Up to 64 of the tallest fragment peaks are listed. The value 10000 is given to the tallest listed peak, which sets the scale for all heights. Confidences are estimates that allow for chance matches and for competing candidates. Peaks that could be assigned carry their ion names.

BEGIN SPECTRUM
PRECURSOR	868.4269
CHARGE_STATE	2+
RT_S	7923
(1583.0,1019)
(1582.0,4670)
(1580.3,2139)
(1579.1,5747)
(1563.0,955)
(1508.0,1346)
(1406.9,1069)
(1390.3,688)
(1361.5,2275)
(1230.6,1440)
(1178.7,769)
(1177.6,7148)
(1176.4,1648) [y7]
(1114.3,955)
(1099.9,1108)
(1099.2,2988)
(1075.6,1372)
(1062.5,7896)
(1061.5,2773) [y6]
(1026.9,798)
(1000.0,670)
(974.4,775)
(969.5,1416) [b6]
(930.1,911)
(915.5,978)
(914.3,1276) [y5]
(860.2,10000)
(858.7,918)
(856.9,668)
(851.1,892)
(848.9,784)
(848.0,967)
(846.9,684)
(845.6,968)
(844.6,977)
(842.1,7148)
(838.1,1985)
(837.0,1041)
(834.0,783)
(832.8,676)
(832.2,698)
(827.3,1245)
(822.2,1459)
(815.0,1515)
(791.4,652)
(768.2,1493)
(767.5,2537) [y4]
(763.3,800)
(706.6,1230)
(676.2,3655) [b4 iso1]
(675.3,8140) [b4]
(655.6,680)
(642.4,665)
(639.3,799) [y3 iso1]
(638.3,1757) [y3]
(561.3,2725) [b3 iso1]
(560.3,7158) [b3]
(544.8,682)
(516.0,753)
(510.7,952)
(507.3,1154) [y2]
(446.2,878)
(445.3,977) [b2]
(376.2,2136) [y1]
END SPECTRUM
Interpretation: [TMT6plex]-TNDDFFEMMK[TMT6plex], probability 0.99
Theoretical neutral mass: 1734.8363 Da
Mass error: +1.7 ppm
Share of listed intensity explained: 30%
Backbone bonds with an ion: 8 of 9
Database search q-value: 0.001
Observed mass: 1734.839 Da
Stretches of unproven order: T1-N2

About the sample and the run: The peptides come from proteins digested with trypsin. Fragmentation by CID; spectra measured on Orbitrap Fusion Lumos. Fragments were measured at unit resolution, so match them within 0.5 m/z.